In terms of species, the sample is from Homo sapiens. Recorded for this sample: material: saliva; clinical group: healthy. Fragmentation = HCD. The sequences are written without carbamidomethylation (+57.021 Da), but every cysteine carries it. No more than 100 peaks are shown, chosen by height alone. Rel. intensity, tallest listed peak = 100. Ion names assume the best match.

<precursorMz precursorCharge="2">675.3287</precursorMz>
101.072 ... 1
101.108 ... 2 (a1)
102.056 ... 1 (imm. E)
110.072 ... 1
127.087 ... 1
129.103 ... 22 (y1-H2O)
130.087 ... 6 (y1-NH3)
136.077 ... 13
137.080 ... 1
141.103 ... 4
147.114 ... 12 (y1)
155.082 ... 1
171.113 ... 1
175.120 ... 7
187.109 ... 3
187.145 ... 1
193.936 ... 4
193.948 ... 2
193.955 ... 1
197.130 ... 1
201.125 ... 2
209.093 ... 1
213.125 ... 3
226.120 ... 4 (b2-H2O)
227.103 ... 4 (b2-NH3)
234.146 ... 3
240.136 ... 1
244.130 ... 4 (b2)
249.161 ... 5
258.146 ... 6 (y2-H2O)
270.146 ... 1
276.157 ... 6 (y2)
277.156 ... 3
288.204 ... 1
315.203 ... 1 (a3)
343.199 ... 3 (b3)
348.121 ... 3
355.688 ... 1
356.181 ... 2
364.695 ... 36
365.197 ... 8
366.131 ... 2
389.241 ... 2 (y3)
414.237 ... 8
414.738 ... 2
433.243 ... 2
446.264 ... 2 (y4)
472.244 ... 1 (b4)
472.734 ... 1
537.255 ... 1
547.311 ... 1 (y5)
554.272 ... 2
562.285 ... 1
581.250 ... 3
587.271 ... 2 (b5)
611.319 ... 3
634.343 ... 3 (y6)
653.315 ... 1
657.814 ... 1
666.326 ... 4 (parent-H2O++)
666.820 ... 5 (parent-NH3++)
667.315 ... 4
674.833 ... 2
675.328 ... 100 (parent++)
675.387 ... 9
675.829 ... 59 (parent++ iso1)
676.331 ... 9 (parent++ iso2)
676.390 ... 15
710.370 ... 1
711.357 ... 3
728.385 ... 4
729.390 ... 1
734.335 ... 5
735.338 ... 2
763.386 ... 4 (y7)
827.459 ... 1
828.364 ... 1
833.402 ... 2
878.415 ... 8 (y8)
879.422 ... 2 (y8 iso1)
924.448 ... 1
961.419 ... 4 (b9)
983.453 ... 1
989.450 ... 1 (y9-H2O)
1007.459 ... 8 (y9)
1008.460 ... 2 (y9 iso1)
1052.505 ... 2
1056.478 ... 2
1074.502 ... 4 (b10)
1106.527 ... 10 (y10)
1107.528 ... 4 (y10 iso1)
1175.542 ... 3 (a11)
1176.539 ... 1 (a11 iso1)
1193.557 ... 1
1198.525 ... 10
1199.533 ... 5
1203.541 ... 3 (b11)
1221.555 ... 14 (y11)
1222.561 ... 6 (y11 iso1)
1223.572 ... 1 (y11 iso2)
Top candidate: KDVEDESTGLEK [very strong, 99%]
Modifications: none
Monoisotopic mass: 1348.6358 Da
Cleavages seen: 11 of 11
Organism: Homo sapiens
Measured neutral mass: 1348.643 Da
Residues whose order the peaks leave open: none